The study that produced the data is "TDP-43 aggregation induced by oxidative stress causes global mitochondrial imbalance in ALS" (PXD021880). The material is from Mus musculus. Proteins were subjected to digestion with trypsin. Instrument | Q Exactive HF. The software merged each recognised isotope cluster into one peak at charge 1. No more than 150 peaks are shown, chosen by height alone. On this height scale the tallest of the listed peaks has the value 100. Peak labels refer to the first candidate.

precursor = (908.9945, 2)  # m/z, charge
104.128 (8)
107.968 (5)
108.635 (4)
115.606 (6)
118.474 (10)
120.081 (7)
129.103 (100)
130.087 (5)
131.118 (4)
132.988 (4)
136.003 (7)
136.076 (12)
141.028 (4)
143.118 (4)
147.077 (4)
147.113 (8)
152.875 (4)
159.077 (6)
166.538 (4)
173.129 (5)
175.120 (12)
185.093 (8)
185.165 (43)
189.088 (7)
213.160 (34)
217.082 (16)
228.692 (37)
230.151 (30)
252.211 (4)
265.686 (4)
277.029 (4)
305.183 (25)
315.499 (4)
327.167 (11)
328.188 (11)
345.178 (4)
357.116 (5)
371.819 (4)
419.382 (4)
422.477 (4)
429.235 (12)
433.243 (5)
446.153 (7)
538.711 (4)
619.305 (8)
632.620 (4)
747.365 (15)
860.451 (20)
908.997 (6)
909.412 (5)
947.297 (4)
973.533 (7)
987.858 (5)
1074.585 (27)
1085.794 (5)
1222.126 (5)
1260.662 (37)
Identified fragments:
129.103 → y1-H2O
130.087 → y1-NH3
147.113 → y1
159.077 → GT internal
185.165 → a2
189.088 → DT-CO internal
213.160 → b2
217.082 → DT internal
230.151 → y2-H2O
305.183 → y3
327.167 → DTK-H2O internal
328.188 → b3
345.178 → DTK internal
429.235 → b4
433.243 → y4
619.305 → y5
747.365 → y6
860.451 → y7
908.997 → precursor²⁺
973.533 → y8
1074.585 → y9
1260.662 → y10
Candidate peptides: {"VLDTKWTLLQE[Carbamidomethyl]QGTK": "90%"}
PTMs: carbamidomethylation on E11 | Formula: C81H133N21O26 | Theoretical neutral mass: 1815.9731 Da | Precursor mass error: +0.8 ppm | Cleavages seen: 12 of 14 | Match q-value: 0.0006 | Precursor neutral mass: 1815.974 Da